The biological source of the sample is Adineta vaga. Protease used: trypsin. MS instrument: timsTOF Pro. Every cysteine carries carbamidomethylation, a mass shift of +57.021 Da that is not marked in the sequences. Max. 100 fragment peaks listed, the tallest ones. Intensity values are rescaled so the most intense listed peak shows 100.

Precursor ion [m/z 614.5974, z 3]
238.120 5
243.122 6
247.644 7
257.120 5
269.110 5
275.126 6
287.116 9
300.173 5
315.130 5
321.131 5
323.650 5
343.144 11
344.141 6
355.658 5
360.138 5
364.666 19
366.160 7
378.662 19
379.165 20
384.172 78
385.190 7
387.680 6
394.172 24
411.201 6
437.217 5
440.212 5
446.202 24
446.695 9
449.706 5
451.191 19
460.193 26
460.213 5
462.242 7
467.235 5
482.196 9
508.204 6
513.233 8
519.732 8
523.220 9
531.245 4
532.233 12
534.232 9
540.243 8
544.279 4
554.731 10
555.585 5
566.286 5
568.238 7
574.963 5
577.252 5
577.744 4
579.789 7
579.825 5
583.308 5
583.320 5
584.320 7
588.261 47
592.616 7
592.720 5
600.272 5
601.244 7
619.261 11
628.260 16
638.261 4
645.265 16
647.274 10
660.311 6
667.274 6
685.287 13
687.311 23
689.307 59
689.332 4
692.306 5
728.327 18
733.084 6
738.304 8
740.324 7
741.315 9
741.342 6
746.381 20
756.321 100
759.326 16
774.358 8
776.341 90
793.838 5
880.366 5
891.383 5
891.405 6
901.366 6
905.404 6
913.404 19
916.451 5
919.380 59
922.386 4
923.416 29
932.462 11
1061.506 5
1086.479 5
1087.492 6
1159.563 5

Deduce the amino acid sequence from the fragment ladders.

Neutral precursor mass: 1840.770 Da, from m/z 614.5974 at charge 3+.

y series, read from the C-terminus, starting from water plus a proton (19.018):
y2 287.116: +268.098 = tentatively H + M, order unknown
y3 384.172: +97.056 = P
y4 531.245: +147.073 = F
y5 588.261: +57.016 = G
y6 689.307: +101.046 = T
y7 776.341: +87.034 = S
y8 923.416: +147.075 = F
y9 1086.479: +163.063 = Y
Remaining mass between the last y ion and MH+: 755.30 = a stretch that the mass alone does not identify

Here is the b series, read from the N-terminus and starting from a proton (1.007):
b2 275.126: +274.119 = tentatively H + H
b4 513.233: +238.107 = tentatively H + T, order unknown
b5 628.260: +115.027 = D
b6 685.287: +57.027 = G
b7 756.321: +71.034 = A
b8 919.380: +163.059 = Y

Partial sequence: (274.119 Da)(238.107 Da)DGAYFSTGFP(268.098 Da).

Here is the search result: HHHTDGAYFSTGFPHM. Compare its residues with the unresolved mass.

HH weighs 274.118, for the gap of 274.119.
HT weighs 238.107, for the gap of 238.107.
HM weighs 268.099, for the gap of 268.098.
Total: 1840.774 Da calculated, 1840.770 Da from the precursor.

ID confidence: 99%
Fragment matches:
756.321  b_7
776.341  y_7
384.172  y_3
689.307  y_6
919.380  b_8
588.261  y_5
923.416  y_8
460.193  b_8(2+)
394.172  b_3-18
378.662  b_7(2+)
451.191  b_8-18(2+)
728.327  a_7
628.260  b_5
685.287  b_6
343.144  b_6(2+)
647.274  b_12-18(2+)
287.116  y_2
738.304  b_7-18
513.233  b_4
366.160  y_3-18
568.238  b_10-18(2+)
1087.492  y_9 iso1
905.404  y_8-18
667.274  b_6-18
901.366  b_8-18
275.126  b_2
257.120  b_4(2+)
1086.479  y_9
577.252  b_10(2+)
891.383  a_8
531.245  y_4